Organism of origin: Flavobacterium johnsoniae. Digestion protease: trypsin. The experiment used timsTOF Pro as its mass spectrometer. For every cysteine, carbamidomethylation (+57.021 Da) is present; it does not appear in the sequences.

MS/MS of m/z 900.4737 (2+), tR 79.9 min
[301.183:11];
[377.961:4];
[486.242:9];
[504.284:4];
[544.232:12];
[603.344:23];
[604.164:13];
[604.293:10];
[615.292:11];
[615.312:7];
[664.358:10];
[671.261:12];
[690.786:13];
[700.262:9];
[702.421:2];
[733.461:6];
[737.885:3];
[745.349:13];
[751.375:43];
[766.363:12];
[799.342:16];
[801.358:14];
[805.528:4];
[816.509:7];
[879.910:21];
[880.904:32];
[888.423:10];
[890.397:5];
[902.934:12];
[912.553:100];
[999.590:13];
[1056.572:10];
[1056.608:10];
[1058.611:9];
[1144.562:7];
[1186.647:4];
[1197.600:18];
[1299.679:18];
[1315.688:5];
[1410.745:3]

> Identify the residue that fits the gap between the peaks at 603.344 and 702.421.
Observed 99.077, residue mass 99.068, matched to valine (V).

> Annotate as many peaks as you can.
504.284  y(4)
603.344  y(5)
702.421  y(6)
912.553  y(8)
999.590  y(9)
1056.608  y(10)
486.242  b(3)
615.292  b(4)
801.358  b(6)
1197.600  b(10)

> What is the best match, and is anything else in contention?
  IWWEEGSPLVVLSER (prob. 99%)

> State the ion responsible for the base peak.
m/z 912.553 is assigned as y(8), that is, the last 8 residues (PLVVLSER), charge 1+.